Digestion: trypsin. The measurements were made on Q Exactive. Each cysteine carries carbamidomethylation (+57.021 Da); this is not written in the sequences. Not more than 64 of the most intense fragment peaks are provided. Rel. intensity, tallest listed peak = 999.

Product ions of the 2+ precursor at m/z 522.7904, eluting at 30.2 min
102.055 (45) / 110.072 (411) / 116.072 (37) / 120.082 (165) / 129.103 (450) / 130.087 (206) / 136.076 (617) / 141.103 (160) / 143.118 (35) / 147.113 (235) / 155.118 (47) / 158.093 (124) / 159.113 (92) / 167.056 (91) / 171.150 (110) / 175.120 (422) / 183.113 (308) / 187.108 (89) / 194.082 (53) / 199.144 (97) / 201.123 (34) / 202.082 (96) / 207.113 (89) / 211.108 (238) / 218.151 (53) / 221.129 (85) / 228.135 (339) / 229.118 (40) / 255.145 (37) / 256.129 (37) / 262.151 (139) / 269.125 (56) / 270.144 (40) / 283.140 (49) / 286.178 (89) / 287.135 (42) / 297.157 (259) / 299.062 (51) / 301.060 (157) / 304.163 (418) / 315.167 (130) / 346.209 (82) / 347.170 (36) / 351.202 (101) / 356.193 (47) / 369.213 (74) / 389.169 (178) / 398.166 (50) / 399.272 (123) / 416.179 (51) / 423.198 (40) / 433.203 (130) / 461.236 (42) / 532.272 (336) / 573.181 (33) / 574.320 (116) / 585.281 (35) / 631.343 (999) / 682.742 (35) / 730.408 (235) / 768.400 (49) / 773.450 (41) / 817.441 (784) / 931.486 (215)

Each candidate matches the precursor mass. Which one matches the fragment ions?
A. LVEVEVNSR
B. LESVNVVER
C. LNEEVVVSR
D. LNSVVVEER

Answer: D

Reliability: high
Peak identities:
mz,ion
175.120,y_1+
304.163,y_2+
433.203,y_3+
532.272,y_4+
631.343,y_5+
730.408,y_6+
817.441,y_7+
931.486,y_8+
228.135,b_2+
315.167,b_3+
158.093,y_1-NH3+
287.135,y_2-NH3+
416.179,y_3-NH3+
211.108,b_2-NH3+
297.157,b_3-H2O+
159.113,internal SV-CO
171.150,internal VV-CO
187.108,internal SV
199.144,internal VV
201.123,internal VE-CO
202.082,internal NS
229.118,internal VE
286.178,internal SVV
102.055,imm. E